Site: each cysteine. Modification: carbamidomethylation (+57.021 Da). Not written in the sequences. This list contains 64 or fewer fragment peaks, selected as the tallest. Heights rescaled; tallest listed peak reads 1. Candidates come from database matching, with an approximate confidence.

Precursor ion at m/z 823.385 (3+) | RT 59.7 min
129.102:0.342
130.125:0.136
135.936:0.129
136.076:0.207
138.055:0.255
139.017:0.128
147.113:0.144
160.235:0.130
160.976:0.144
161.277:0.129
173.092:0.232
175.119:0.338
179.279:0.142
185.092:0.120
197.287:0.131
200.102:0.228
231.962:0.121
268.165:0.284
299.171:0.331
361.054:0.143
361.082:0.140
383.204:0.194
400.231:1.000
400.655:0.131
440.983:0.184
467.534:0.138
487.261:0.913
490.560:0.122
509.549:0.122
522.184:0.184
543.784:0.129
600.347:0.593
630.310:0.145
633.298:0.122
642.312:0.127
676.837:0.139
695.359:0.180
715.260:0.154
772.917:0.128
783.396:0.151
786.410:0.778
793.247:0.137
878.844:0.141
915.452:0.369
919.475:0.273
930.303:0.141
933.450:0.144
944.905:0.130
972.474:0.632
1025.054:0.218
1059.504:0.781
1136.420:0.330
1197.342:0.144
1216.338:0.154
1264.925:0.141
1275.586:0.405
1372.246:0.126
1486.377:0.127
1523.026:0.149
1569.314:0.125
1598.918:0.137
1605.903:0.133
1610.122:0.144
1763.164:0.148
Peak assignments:
175.119  y1
400.231  y3
487.261  y4
600.347  y5
786.410  y7
915.452  y8
972.474  y9
1059.504  y10
1275.586  y12
173.092  b2
933.450  b10
383.204  y3-NH3
268.165  b3-H2O
630.310  b7-H2O
185.092  SP internal
Assignment: ATLSSTSGLDLM[Oxidation]SESGEGEISPQR
ID confidence: probable
Alternative assignments: none
PTMs: oxidation on M12
Molecular formula: C99H166N28O43S
Calculated mass: 2467.1384 Da
Share of listed intensity explained: 47%
Cleavages seen: 11 of 23
Protein match: LIM domain only protein 7 (LMO7, Q8WWI1)
Protein positions: 1006-1029

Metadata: Material from Homo sapiens was analysed. Recorded for this sample: clinical group: histologically normal; time: fetal; material: heart; extract: basic reversed-phase peptide fractionation; method: basic reversed-phase fractionation, LTQ Orbitrap Elite; fraction: 19. Proteins were proteolysed with trypsin. The experiment used HCD for fragmentation.